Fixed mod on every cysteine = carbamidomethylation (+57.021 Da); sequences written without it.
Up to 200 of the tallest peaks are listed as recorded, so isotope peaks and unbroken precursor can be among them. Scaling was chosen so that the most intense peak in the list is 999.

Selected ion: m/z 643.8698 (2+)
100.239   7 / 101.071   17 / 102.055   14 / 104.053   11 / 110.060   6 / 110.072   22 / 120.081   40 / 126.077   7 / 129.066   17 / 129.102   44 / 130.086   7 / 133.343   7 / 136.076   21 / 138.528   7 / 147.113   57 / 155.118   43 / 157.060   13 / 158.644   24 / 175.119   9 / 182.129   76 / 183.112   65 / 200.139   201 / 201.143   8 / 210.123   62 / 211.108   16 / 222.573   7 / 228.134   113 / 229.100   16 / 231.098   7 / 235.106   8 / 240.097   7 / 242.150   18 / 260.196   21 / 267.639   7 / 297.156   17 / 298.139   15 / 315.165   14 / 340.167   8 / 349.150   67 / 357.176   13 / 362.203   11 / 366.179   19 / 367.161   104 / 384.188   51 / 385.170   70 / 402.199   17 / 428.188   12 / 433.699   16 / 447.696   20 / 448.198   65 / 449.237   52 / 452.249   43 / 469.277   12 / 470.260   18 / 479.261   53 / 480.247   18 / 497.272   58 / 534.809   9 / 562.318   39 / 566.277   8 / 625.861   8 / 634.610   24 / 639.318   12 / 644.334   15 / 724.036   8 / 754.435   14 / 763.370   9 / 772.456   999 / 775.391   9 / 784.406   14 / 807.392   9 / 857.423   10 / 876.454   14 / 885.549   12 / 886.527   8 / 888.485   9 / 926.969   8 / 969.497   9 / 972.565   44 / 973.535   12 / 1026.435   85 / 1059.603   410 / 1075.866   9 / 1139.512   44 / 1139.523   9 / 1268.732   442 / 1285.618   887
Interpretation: QVSSIPIISGGTK - 0.99
Intensity explained: 47% | Source protein: Intermembrane lipid transfer protein VPS13C (VPS13C, Q709C8) | Position in protein: 846-858 | Observed mass: 1285.725 Da | Order taken from the database: Q1-V2, P6-I7, G10-T12
Ions assigned:
m/z 101.071: a1
m/z 129.102: y1-H2O
m/z 130.086: y1-NH3
m/z 147.113: y1
m/z 200.139: a2
m/z 201.143: a2 13C
m/z 210.123: b2-H2O
m/z 211.108: b2-NH3
m/z 228.134: b2
m/z 297.156: b3-H2O
m/z 298.139: b3-NH3
m/z 315.165: b3
m/z 362.203: y4
m/z 384.188: b4-H2O
m/z 385.170: b4-NH3
m/z 402.199: b4
m/z 449.237: y5
m/z 497.272: b5-H2O
m/z 562.318: y6
m/z 772.456: y8
m/z 972.565: y10
m/z 1059.603: y11

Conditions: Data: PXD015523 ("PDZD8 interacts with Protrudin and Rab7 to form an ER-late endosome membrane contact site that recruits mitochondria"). The sample under study is from Homo sapiens. Experimental condition: strain: HCT116; material: cells; treatment: DSP crosslinking; extract: immunoprecipitation, on-bead tryptic digest. The digestion used trypsin. Analysis was carried out on Q Exactive Plus. The peak lists were processed by MaxQuant, which moves fragments of known charge to their 1+ m/z.